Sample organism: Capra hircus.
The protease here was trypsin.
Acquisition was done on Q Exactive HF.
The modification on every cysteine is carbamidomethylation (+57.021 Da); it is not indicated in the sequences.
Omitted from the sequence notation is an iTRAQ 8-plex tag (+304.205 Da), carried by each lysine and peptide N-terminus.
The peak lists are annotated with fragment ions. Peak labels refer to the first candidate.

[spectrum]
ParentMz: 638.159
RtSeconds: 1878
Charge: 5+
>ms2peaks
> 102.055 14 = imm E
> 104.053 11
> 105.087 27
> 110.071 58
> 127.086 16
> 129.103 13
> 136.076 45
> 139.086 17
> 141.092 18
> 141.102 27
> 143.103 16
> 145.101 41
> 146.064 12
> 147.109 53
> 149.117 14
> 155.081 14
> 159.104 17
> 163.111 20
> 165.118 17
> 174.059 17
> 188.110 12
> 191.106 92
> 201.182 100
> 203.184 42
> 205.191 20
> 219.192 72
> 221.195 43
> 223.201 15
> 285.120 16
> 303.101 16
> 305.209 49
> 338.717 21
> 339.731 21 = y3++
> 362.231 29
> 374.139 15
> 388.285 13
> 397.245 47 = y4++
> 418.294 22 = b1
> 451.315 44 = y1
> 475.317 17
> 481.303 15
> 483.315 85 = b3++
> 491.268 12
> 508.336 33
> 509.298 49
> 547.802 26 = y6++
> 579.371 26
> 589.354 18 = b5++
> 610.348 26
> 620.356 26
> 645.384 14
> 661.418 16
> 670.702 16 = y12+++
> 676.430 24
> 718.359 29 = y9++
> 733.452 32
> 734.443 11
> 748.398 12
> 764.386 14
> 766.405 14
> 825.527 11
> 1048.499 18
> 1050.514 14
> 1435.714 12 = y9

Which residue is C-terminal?
Lysine (K)

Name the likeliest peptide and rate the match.
IKDPDAAKPEDWDDRAK
ID confidence: 99%

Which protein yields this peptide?
Calreticulin (CALR, A0A452FTJ0), residues 208 to 224; number of other genes with the same peptide: 1.

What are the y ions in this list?
y1, y3, y4, y6, y9 and y12.